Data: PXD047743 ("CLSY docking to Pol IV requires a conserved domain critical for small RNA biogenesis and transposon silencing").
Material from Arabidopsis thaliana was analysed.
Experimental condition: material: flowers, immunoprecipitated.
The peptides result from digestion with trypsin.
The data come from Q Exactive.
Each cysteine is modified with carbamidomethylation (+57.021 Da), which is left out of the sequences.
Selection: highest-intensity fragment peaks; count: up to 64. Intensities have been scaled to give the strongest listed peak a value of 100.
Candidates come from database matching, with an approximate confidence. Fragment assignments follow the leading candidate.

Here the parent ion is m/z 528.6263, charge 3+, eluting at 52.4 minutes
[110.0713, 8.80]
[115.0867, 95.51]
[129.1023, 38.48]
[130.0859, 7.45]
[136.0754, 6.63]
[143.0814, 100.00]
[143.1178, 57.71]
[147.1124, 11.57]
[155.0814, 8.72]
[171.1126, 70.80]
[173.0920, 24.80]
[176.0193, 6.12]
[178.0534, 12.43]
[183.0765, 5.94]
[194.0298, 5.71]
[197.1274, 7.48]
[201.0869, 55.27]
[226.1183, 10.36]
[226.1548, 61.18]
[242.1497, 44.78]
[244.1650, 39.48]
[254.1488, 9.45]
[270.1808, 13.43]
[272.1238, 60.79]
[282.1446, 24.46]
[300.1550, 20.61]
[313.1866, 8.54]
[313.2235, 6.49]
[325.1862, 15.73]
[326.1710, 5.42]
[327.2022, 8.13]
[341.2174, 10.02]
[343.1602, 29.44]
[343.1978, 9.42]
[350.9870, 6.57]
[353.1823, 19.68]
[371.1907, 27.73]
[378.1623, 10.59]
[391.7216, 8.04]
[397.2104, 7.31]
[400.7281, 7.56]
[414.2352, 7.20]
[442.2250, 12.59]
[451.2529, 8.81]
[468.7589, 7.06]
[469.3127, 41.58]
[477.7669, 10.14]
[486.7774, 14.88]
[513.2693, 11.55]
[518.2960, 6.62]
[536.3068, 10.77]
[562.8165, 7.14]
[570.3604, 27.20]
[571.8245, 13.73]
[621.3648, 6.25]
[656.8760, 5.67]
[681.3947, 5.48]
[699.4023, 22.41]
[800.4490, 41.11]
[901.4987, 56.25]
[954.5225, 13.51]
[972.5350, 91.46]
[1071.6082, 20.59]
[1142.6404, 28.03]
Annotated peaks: a(2) (115.0867), y(1)-H2O (129.1023), y(1)-NH3 (130.0859), b(2) (143.0814), internal AV-CO (143.1178), y(1) (147.1124), internal AT-H2O (155.0814), internal AV (171.1126), internal AT (173.0920), internal AE-H2O (183.0765), internal AE (201.0869), y(2)-H2O (226.1548), internal AVA (242.1497), y(2) (244.1650), internal VAV (270.1808), b(3) (272.1238), internal EAV-H2O (282.1446), internal EAV (300.1550), internal TPK (327.2022), internal AVAV (341.2174), b(4) (343.1602), internal AVAT (343.1978), internal AEAV (371.1907), y(7)-H2O 2+ (391.7216), y(7) 2+ (400.7281), a(5) (414.2352), b(5) (442.2250), y(8) 2+ (451.2529), y(4) (469.3127), y(9)-H2O 2+ (477.7669), b(6) (513.2693), y(10) 2+ (536.3068), y(11)-H2O 2+ (562.8165), y(5) (570.3604), y(11) 2+ (571.8245), y(13) 2+ (656.8760), y(6)-H2O (681.3947), y(6) (699.4023), y(7) (800.4490), y(8) (901.4987), y(9)-H2O (954.5225), y(9) (972.5350), y(10) (1071.6082), y(11) (1142.6404)
Top candidate: AAEAVAVATTETPKPK (near certain, 99%)
Calculated mass: 1582.8566 Da
Precursor error: +0.3 ppm
Explained intensity: 88%
Cleavages seen: 13 of 15
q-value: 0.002
Cleavage: one end was not made by the enzyme